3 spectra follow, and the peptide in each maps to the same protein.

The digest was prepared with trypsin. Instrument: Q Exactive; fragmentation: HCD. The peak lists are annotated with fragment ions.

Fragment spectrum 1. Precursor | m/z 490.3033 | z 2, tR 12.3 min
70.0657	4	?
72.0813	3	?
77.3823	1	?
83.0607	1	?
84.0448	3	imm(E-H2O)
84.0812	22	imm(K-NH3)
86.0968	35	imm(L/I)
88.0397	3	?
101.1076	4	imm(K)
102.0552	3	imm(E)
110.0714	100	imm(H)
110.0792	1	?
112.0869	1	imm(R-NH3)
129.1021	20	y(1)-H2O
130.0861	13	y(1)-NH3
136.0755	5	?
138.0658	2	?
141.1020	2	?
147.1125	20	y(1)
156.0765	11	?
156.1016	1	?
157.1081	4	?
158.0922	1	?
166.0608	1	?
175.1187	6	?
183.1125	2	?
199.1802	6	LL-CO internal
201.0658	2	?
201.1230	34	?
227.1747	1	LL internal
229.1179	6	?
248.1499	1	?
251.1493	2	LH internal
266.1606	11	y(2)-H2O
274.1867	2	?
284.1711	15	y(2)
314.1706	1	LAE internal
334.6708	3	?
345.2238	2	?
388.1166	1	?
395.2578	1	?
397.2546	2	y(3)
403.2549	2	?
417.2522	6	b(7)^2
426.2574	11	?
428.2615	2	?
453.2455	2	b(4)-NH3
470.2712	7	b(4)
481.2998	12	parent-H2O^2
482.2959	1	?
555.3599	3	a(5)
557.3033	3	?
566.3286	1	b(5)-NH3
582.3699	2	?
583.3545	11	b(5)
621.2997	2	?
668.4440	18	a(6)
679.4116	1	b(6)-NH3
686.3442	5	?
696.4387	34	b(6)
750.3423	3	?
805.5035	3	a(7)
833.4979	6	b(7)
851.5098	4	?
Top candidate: RLAELLHK, very likely, 90%

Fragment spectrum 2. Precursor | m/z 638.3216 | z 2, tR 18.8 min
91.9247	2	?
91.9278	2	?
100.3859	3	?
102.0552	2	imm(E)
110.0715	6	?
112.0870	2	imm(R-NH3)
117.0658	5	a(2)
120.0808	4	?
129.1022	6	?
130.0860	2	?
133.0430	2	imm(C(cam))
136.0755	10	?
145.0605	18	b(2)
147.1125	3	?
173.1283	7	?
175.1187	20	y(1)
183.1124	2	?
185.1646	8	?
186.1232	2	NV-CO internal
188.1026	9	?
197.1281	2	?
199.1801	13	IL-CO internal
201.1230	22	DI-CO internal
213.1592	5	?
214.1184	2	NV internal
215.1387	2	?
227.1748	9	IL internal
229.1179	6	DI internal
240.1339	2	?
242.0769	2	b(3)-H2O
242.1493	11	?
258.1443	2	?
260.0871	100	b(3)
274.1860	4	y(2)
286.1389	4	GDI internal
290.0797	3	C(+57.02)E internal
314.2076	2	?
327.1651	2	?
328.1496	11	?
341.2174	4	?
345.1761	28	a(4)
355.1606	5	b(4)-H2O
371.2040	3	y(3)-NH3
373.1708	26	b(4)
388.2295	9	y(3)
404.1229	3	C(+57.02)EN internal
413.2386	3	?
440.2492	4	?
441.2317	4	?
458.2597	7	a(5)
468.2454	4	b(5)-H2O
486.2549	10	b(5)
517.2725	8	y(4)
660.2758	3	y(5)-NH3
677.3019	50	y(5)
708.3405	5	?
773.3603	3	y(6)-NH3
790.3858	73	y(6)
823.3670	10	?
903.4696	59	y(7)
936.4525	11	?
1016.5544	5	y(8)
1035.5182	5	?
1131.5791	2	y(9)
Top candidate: SGDILLC(+57.02)ENVR, near certain, 99%

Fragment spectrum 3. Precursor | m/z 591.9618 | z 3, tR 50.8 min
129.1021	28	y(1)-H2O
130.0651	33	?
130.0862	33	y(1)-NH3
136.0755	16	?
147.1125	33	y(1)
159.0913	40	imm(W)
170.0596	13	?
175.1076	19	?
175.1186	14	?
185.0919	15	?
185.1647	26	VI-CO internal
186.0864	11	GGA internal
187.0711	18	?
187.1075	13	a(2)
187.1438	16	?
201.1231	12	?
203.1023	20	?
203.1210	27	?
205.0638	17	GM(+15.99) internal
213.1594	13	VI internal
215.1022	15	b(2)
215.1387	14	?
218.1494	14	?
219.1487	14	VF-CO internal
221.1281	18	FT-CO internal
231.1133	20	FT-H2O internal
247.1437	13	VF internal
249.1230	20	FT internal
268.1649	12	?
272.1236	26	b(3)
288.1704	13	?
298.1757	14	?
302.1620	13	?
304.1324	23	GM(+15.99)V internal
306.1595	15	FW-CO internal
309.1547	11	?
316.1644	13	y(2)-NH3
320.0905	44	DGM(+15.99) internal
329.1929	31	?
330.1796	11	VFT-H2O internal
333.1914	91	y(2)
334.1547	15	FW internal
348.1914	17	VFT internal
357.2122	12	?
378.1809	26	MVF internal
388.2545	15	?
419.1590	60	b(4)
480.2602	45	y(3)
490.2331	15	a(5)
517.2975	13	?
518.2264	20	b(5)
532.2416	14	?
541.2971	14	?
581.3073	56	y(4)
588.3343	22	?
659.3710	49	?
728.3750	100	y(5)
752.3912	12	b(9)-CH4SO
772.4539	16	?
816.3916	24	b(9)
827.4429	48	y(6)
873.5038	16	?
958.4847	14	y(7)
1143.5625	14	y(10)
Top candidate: VDGM(+15.99)VIGGAMVFTFWK, near certain, 99%

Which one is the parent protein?
Phosphoglycerate kinase (pgk, B5Y8I0, Coprothermobacter proteolyticus).

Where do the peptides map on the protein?
RLAELLHK (80-87), SGDILLCENVR (109-119), VDGMVIGGAMVFTFWK (213-228).

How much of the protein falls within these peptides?
35 out of 393 residues (9%).